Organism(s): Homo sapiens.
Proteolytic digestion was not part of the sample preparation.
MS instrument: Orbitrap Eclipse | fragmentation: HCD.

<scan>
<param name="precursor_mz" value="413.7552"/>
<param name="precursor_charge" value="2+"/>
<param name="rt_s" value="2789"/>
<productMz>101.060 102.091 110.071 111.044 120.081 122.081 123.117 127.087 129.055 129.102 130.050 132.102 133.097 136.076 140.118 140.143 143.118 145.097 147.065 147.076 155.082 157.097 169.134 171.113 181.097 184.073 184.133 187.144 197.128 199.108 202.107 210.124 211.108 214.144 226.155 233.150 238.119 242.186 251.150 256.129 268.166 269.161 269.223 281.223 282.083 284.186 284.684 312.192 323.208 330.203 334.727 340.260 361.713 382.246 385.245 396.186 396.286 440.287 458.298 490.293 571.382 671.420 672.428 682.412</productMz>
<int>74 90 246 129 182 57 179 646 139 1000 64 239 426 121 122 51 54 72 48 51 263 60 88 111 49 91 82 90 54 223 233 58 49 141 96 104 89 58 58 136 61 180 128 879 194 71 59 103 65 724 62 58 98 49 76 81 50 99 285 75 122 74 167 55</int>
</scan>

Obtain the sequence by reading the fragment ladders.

Precursor (2+) at m/z 413.7552: neutral mass 825.496 Da.

y series (read from the C-terminus; start 19.018, water plus a proton):
y1 132.102: +113.084 = L/I
y2 233.150: +101.048 = T
y3 330.203: +97.053 = P
y4 458.298: +128.095 = K
y5 571.382: +113.084 = L/I
y6 672.428: +101.046 = T
From the last y ion to the intact peptide (MH+): 154.08 = possibly G + P (order not shown)

b series read N-terminus first; origin at a proton (1.007):
b2 155.082: +154.075 = possibly G + P (order not shown)
b3 256.129: +101.047 = T

Together the steps give [154.075]TLKPTL, with each open stretch written as its mass. L is written for L/I.

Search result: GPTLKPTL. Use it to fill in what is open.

154.075 = GP (calculated 154.074)
Peptide mass: 825.496 Da (calculated).

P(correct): 99%
Peak annotations:
- 132.102: y1
- 233.150: y2
- 330.203: y3
- 458.298: y4
- 571.382: y5
- 672.428: y6
- 385.245: y7^2
- 155.082: b2
- 256.129: b3
- 312.192: y3-H2O
- 440.287: y4-H2O
- 238.119: b3-H2O
- 127.087: a2